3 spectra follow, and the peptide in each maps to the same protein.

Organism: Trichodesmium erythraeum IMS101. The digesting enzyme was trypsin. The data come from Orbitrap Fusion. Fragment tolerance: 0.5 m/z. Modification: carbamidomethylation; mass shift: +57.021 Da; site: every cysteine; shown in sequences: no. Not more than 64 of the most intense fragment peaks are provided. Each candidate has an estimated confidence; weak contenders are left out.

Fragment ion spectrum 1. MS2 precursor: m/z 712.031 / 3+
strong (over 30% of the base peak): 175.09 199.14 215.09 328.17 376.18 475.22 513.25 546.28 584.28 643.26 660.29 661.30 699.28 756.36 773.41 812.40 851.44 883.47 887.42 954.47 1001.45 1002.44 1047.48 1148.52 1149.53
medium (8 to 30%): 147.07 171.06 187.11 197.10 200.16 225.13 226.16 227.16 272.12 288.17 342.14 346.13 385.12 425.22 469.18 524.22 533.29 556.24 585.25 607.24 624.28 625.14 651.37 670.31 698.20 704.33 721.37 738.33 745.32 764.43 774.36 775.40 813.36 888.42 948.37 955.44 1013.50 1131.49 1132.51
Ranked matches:
#1 EIEDSSLLVFNNINAVSNR (confidence 99%)
Peak labels: y_1 at 175.09, a_2 at 215.09, b_2-H2O at 225.13, y_2-NH3 at 272.12, y_3 at 376.18, b_4-H2O at 469.18, y_4 at 475.22, y_5 at 546.28, b_5-H2O at 556.24, y_11++ or b_11++ at 624.28, b_6-H2O or y_6-NH3 at 643.26, y_6 at 660.29, b_13++ at 738.33, y_7-NH3 or b_7-H2O at 756.36, y_7 at 773.41, y_8 or b_8 at 887.42, y_9 at 1001.45, y_9 M+1 at 1002.44, y_10-NH3 at 1131.49, y_10-NH3 M+1 at 1132.51, y_10 at 1148.52, y_10 M+1 at 1149.53

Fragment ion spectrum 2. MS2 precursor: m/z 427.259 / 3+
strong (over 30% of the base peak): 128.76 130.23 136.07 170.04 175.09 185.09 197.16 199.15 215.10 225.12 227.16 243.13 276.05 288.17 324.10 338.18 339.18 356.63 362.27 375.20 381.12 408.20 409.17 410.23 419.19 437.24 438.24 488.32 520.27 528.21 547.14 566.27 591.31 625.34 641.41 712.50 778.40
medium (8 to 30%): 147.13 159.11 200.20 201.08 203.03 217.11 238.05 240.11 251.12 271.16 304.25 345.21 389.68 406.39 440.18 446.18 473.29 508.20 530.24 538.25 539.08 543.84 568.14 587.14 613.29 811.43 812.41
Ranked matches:
#1 LIELVSHIVEK (confidence 99%)
Peak labels: y_1 at 147.13, a_2 at 199.15, b_2 at 227.16, y_2 at 276.05, y_6++ at 356.63, y_3 at 375.20, y_10+++ at 389.68, y_7++ at 406.39, y_4 at 488.32, y_5 at 625.34, y_6 at 712.50, y_7 at 811.43

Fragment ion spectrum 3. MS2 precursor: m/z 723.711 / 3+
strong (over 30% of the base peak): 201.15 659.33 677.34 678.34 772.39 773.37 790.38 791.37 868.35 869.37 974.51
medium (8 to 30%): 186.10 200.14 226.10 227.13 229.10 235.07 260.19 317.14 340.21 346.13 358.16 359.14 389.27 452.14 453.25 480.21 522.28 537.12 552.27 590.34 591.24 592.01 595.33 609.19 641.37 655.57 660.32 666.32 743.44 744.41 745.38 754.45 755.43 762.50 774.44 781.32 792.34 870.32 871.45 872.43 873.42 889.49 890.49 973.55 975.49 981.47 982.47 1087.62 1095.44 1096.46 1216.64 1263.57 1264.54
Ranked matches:
#1 HPELLSIVGQNISDNYEIK (confidence 99%)
Peak labels: b_2 at 235.07, y_2 at 260.19, b_3-H2O at 346.13, y_3 at 389.27, y_4 at 552.27, b_5 at 590.34, b_6-H2O at 659.33, y_5 at 666.32, b_6 at 677.34, b_14-H2O++ at 743.44, b_7-H2O at 772.39, b_7-H2O M+1 at 773.37, y_6 at 781.32, b_7 or y_14++ at 790.38, y_7 at 868.35, y_7 M+1 at 869.37, b_8 at 889.49, y_8 at 981.47, y_9 at 1095.44, y_11-NH3 at 1263.57

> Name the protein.
Succinyl-CoA synthetase (ADP-forming) beta subunit (Tery_2750, Q110Z1).

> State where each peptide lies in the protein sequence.
LIELVSHIVEK (157-167), HPELLSIVGQNISDNYEIK (210-228), EIEDSSLLVFNNINAVSNR (234-252).

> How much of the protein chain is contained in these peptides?
Of the 405 residues in the protein, the peptides cover 49, or 12%.